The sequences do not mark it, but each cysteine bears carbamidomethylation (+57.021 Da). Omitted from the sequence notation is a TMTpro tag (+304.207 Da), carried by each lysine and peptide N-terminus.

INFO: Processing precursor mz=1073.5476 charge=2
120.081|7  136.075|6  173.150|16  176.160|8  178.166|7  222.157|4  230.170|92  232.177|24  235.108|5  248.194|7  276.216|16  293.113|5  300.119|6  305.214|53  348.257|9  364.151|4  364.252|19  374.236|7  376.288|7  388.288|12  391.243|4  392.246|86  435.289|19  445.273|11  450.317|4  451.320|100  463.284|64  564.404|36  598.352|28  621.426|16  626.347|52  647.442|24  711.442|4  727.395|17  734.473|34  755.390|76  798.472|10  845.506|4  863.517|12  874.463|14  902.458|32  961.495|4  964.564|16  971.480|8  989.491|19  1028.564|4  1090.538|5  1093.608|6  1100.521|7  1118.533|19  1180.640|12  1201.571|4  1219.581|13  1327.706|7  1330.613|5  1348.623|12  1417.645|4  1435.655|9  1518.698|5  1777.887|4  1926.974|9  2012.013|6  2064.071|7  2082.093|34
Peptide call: SAYEFSETESM[Oxidation]LK
Match probability: 0.99
Theoretical neutral mass: 2145.0797 Da | Intensity explained: 74% | Bonds covered: 12 of 12 | From protein: Leukotriene A-4 hydrolase (LTA4H, P09960) | Position in protein: 231-243 | Protein's organism: Homo sapiens | Order taken from the database: none
Fragment assignments: 120.081 -> imm F, 136.075 -> imm Y, 235.108 -> internal AY, 293.113 -> internal YE, 305.214 -> tag ion, 364.151 -> internal AYE, 364.252 -> a1, 392.246 -> b1, 435.289 -> a2, 445.273 -> b2-H2O, 451.320 -> y1, 463.284 -> b2, 564.404 -> y2, 598.352 -> a3, 626.347 -> b3, 647.442 -> y3-CH4SO, 711.442 -> y3, 727.395 -> a4, 734.473 -> y4-CH4SO, 755.390 -> b4, 798.472 -> y4, 863.517 -> y5-CH4SO, 874.463 -> a5, 902.458 -> b5, 961.495 -> a6, 964.564 -> y6-CH4SO, 971.480 -> b6-H2O, 989.491 -> b6, 1028.564 -> y6, 1090.538 -> a7, 1093.608 -> y7-CH4SO, 1100.521 -> b7-H2O, 1118.533 -> b7, 1180.640 -> y8-CH4SO, 1201.571 -> b8-H2O, 1219.581 -> b8, 1327.706 -> y9-CH4SO, 1330.613 -> b9-H2O, 1348.623 -> b9, 1417.645 -> b10-H2O, 1435.655 -> b10, 1518.698 -> b11-CH4SO

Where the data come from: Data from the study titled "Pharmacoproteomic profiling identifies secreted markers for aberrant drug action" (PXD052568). The sample material stems from Homo sapiens. Secretome or cell samples prepared by SP3 with trypsin/LysC digestion, TMT or TMTpro labelling, and high-pH reversed-phase fractionation. Nano-LC C18 (50 cm) separation, data-dependent HCD on Q Exactive or Orbitrap Fusion Lumos. The sample: strain: HepaRG. Protease: trypsin.